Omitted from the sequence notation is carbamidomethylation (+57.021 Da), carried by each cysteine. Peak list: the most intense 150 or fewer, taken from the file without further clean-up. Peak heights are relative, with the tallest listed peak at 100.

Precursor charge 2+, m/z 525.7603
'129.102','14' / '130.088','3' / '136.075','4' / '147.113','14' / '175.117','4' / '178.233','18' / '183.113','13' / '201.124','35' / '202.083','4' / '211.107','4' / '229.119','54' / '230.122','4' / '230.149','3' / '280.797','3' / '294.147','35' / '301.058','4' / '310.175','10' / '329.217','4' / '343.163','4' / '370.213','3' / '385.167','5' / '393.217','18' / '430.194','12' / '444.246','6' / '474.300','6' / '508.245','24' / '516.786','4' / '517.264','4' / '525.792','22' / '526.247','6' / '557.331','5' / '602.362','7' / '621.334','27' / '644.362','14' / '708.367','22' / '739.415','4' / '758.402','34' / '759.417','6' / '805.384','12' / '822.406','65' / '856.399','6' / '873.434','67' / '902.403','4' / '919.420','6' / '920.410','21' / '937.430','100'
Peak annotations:
147.113,y1 +K
294.147,y2 +M[+15.9949]
393.217,y3 +V
508.245,y4 +D
621.334,y5 +L
708.367,y6 +S
822.406,y7 +N
937.430,y8 +D
229.119,b2 +ID
343.163,b3 +N
430.194,b4 +S
129.102,y1-18
130.088,y1-17
230.149,y2-64
329.217,y3-64
444.246,y4-64
557.331,y5-64
644.362,y6-64
758.402,y7-64
805.384,y7-17
873.434,y8-64
919.420,y8-18
920.410,y8-17
211.107,b2-18
201.124,a2
202.083,internal-NS
230.122,b2 iso1
Proposed peptides: {"IDNSLDVM[+15.9949]K": "near certain, 99%"}
Intensity explained: 82%; Cleavages seen: 8 of 8; Protein match: DNA polymerase delta subunit 2 (LOC113496567, A0A7E5VU09); Residues: 345-353; Species: Trichoplusia ni; Neutral mass: 1049.506 Da; Stretches of unproven order: none

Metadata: The study covers Spodoptera frugiperda and Trichoplusia ni. Sample details: strain: High Five; material: cells; extract: tryptic peptides, high pH reversed-phase prefractionated; method: MaxQuant Andromeda peak list, HCD FTMS. The enzyme used for digestion was trypsin. These are deconvoluted peaks, so an ion of higher charge, the precursor included, can appear at its 1+ m/z.